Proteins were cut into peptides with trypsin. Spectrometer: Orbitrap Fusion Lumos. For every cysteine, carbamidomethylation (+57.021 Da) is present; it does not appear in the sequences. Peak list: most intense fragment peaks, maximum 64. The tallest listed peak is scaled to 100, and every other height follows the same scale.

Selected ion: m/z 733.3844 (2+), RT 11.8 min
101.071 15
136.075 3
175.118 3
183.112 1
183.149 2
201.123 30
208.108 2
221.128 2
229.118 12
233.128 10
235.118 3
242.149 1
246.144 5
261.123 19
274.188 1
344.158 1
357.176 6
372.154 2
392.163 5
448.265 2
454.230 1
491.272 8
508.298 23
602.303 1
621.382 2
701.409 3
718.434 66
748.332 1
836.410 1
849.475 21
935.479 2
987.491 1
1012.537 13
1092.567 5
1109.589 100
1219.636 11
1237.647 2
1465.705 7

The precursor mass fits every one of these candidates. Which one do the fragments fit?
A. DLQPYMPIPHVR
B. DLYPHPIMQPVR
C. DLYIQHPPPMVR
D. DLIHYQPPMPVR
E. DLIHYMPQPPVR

A. A count of matched b and y ions gives 13 for A, 4 for B, 4 for C, 5 for D and 5 for E.

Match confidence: secure, 99%
Annotated peaks: immonium Q = 101.07 | immonium Y = 136.08 | y1 = 175.12 | a2 = 201.12 | b2 = 229.12 | int(PY-CO) = 233.13 | int(PH) = 235.12 | int(LQ) = 242.15 | int(PY) = 261.12 | y2 = 274.19 | b3 = 357.18 | int(PYM) = 392.16 | b4 = 454.23 | y4-NH3 = 491.27 | y4 = 508.30 | int(PYMPI) = 602.30 | y5 = 621.38 | y6-NH3 = 701.41 | y6 = 718.43 | b6 = 748.33 | y7 = 849.48 | y8 = 1012.54 | y9-NH3 = 1092.57 | y9 = 1109.59 | y10 = 1237.65